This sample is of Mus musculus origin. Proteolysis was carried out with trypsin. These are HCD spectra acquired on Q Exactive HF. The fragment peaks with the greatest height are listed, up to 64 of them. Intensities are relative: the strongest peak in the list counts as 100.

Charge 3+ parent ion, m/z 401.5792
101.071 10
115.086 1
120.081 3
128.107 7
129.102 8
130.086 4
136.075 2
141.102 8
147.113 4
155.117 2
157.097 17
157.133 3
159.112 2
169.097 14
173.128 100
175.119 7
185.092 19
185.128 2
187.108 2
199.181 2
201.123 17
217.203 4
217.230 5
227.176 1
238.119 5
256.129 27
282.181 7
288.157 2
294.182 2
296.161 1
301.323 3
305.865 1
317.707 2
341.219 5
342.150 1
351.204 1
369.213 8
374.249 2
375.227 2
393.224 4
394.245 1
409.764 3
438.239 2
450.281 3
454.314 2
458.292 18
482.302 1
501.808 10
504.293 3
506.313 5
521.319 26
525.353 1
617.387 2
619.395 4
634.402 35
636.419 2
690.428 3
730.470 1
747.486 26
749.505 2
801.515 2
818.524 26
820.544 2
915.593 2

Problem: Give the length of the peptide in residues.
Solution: 11 residues.

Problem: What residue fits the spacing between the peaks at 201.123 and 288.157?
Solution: Measured gap 87.034 versus residue mass 87.032: a match to serine (S).

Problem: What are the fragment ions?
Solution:
y1: 147.113
y2: 294.182
y3: 450.281
y4: 521.319
y5: 634.402
y5 2+: 317.707
y6: 747.486
y6 2+: 374.249
y7: 818.524
y7 2+: 409.764
y8 2+: 458.292
y8 3+: 305.865
y9 2+: 501.808
b2: 201.123
b3: 288.157
y1-H2O: 129.102
y1-NH3: 130.086
y4-NH3: 504.293
b5-H2O: 438.239
a2: 173.128
int PA-CO: 141.102
int SP-CO: 157.097
int AL-CO: 157.133
int VS-CO: 159.112
int PA: 169.097
int SP: 185.092
int AL: 185.128
int VS: 187.108
int LI-CO: 199.181
int LI: 227.176
int SPA-H2O: 238.119
int SPA: 256.129
int PAL: 282.181
int SPAL: 369.213
int LIAR: 454.314
immonium F: 120.081

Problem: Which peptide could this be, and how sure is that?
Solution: TVSPALIARFK [99%]